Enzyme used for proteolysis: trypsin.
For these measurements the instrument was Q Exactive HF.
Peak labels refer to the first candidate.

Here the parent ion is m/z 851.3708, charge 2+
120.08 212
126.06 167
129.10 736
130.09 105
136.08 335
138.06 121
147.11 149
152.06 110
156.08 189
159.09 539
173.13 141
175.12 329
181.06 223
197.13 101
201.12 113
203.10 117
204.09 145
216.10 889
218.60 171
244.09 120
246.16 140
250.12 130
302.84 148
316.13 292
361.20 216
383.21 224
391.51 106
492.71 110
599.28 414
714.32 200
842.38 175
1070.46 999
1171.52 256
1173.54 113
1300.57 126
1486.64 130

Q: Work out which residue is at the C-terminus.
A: It is arginine (R).

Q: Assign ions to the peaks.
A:
- y1, 175.12
- y2, 246.16
- y3, 383.21
- y5, 599.28
- y6, 714.32
- y7, 842.38
- y9, 1070.46
- y10, 1171.52
- y11, 1300.57
- y12, 1486.64
- b2, 216.10
- int QD, 244.09
- int WE, 316.13
- Imm-W, 159.09

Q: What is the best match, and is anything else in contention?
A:
  SQWETPMQDSEHAR, 99%

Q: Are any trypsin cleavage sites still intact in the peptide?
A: Zero.

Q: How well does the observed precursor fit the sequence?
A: With a calculated m/z of 851.3679, the error comes to +3.4 ppm.